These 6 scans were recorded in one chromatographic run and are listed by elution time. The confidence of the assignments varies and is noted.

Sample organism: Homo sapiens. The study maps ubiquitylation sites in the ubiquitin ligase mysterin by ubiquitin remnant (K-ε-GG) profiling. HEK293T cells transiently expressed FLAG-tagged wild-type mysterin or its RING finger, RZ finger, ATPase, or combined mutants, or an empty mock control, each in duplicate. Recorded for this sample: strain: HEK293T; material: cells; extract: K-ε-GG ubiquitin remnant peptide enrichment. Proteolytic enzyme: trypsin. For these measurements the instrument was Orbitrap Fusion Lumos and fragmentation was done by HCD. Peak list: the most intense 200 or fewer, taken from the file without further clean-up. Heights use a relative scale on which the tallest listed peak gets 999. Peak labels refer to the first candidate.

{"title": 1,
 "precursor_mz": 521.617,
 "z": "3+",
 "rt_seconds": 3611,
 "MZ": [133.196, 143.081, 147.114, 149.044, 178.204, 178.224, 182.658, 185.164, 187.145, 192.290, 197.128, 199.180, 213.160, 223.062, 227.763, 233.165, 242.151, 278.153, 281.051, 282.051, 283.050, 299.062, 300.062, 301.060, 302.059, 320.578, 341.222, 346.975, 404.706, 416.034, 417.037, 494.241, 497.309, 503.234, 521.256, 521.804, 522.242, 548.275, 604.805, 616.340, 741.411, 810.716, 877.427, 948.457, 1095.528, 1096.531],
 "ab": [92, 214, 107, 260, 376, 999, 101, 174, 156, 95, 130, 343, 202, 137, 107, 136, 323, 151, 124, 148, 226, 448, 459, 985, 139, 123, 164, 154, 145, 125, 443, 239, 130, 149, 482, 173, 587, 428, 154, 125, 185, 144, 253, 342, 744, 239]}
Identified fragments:
143.08 b(2)+
147.11 y(1)+
242.15 b(3)+
278.15 y(2)+
503.23 y(4)-H2O+
548.28 y(8)++
604.81 y(9)++
877.43 y(6)+
948.46 y(7)+
1095.53 y(8)+
1096.53 y(8)+ isotope
Call: AAVLIFANK[+114.0429]QDMK
Reliability: 0.98
Theoretical neutral mass: 1561.8286 Da
Backbone bonds with an ion: 8 of 12
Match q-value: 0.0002
Neutral mass: 1561.829 Da

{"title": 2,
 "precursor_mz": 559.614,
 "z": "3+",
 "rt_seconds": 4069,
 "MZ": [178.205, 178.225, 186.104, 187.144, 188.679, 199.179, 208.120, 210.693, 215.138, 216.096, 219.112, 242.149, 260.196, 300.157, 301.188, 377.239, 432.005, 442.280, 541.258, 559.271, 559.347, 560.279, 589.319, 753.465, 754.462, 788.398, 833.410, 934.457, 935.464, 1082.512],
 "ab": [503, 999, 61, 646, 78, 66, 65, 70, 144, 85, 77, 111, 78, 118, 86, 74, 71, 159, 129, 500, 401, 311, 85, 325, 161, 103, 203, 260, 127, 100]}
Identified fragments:
187.14 a(2)+
215.14 b(2)+
541.26 y(10)++
788.40 y(14)++
833.41 y(8)+
934.46 y(9)+
935.46 y(9)+ isotope
Call: TIFAYFTGSK[+114.0429]DAGGK
Reliability: 0.60
Other possibilities: TIFAYFTGSKDAGGK[+114.0429], probability 0.30
Same sequence; the site is what is uncertain.
Neutral mass: 1675.820 Da

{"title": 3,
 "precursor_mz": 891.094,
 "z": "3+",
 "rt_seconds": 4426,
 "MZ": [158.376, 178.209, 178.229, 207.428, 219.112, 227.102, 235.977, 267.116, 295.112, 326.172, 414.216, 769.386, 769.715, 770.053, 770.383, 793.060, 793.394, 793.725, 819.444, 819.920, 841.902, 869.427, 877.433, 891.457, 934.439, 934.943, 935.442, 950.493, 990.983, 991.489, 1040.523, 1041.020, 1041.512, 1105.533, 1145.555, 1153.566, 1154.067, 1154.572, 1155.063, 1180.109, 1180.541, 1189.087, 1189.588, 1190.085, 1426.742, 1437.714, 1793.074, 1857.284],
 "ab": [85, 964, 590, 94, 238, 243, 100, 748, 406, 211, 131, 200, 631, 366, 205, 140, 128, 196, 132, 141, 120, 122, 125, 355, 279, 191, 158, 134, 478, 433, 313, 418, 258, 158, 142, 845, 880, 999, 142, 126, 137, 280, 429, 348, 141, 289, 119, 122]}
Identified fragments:
227.10 int. PE
267.12 a(2)+
295.11 b(2)+
326.17 int. PEV
769.39 y(18)+++
793.06 y(19)+++
793.39 y(19)+++ isotope
793.73 y(19)+++ 2nd isotope
934.44 y(14)++
934.94 y(14)++ isotope
935.44 y(14)++ 2nd isotope
950.49 y(7)+
990.98 y(15)++
991.49 y(15)++ isotope
1040.52 y(16)++
1041.02 y(16)++ isotope
1153.57 y(18)++
1154.07 y(18)++ isotope
1154.57 y(18)++ 2nd isotope
1155.06 y(18)++ 3rd isotope
1189.09 y(19)++
1189.59 y(19)++ isotope
1190.09 y(19)++ 2nd isotope
1437.71 y(10)+
Call: YMAPEVLDDSINMK[+114.0429]HFESFKR
Reliability: 0.85
Other possibilities: other, probability 0.15
Theoretical neutral mass: 2670.2570 Da
Backbone bonds with an ion: 7 of 20
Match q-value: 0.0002
Neutral mass: 2670.260 Da

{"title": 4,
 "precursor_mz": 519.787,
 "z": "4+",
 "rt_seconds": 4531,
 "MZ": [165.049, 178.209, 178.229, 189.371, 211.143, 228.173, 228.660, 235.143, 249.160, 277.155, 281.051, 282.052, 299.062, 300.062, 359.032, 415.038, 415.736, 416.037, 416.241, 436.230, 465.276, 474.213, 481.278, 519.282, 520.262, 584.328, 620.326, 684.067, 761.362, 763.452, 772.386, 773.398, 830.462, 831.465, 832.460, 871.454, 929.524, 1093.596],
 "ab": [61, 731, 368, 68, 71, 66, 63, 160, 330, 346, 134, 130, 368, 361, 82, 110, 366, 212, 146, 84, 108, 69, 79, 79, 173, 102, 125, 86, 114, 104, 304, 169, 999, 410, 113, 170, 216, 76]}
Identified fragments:
211.14 int. PL
249.16 int. IY-CO
277.16 int. IY
415.74 y(7)++
416.24 y(7)++ isotope
436.23 b(7)++
584.33 b(4)+
620.33 y(5)+
772.39 b(6)+
830.46 y(7)+
831.47 y(7)+ isotope
871.45 b(7)+
929.52 y(8)+
Call: MK[+114.0429]PLMGVIYVPLTDKEK
Reliability: 0.90
Theoretical neutral mass: 2075.1159 Da
Backbone bonds with an ion: 6 of 16
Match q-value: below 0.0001
Neutral mass: 2075.119 Da

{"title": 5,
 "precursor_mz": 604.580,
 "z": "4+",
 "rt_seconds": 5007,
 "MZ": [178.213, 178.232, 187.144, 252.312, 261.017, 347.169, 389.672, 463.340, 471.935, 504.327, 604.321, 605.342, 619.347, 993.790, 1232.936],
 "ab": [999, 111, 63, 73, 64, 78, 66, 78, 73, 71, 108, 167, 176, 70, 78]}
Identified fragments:
504.33 y(4)+
619.35 y(5)+
Call: SPVYLTVLK[+114.0429]HGDGTTLDIMLK
Reliability: 0.60
Other possibilities: other, probability 0.40
Neutral mass: 2414.291 Da

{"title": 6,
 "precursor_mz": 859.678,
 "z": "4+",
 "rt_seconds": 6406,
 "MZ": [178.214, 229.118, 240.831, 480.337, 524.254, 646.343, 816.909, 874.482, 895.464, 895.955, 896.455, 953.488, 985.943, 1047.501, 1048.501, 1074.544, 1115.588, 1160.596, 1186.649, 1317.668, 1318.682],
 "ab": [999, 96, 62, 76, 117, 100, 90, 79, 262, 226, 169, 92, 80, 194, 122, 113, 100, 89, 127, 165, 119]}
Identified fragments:
229.12 int. DI
524.25 b(9)++
646.34 y(5)+
895.46 y(14)++
1047.50 b(9)+
1048.50 b(9)+ isotope
1160.60 b(10)+
1186.65 y(9)+
1317.67 y(10)+
1318.68 y(10)+ isotope
Call: AFKDIDIEDLEELDPDFIMAK[+114.0429]QVEQLEK
Reliability: 0.90
Theoretical neutral mass: 3434.6803 Da
Backbone bonds with an ion: 6 of 27
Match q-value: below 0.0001
Neutral mass: 3434.683 Da